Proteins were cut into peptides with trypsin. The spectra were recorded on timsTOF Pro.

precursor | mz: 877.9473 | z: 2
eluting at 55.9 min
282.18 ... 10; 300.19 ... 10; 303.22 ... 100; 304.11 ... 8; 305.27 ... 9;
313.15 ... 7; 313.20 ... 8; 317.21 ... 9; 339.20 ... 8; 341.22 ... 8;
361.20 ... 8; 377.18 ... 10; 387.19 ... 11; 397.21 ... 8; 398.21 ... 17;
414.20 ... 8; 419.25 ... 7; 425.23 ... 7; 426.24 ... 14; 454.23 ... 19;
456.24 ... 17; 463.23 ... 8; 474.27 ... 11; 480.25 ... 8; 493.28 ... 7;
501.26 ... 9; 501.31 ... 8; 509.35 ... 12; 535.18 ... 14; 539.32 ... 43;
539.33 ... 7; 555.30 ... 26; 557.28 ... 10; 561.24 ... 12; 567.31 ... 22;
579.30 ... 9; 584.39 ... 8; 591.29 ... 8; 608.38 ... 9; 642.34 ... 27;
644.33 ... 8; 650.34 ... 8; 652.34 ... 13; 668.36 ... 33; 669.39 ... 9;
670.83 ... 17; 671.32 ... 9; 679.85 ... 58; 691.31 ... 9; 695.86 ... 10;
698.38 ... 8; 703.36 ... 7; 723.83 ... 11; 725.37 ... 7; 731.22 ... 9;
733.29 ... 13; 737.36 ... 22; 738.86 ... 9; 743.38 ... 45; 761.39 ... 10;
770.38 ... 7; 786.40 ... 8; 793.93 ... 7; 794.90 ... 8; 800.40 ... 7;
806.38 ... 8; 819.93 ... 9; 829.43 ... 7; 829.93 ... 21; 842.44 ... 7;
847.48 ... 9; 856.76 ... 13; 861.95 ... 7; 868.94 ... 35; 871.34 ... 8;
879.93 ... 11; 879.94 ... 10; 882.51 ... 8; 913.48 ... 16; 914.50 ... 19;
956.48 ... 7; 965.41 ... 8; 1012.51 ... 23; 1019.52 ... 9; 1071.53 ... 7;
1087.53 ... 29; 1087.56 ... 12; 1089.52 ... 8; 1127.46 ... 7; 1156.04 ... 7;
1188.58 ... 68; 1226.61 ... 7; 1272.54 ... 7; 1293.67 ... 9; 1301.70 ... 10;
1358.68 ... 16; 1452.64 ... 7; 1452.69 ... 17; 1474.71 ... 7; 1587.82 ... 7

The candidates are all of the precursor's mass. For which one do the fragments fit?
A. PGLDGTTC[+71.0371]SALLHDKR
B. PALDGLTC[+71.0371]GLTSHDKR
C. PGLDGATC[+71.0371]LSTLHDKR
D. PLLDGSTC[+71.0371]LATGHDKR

Best fit: B
b and y ions matched in the spectrum: 5 for A, 18 for B, 4 for C and 5 for D.

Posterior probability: 99%
Fragment assignments:
mz,ion
303.22,y2
555.30,y4
642.34,y5
743.38,y6
913.48,y8
1087.53,y9
1188.58,y10
1358.68,y12
679.85,y12(2+)
737.36,y13(2+)
829.43,y15(2+)
282.18,b3
397.21,b4
454.23,b5
567.31,b6
668.36,b7
1012.51,b10
1452.69,b14
725.37,y6-H2O
670.83,y12-H2O(2+)
671.32,y12-NH3(2+)
650.34,b7-H2O
426.24,a5
539.32,a6
868.94,precursor-H2O(2+)
387.19,int. DGLT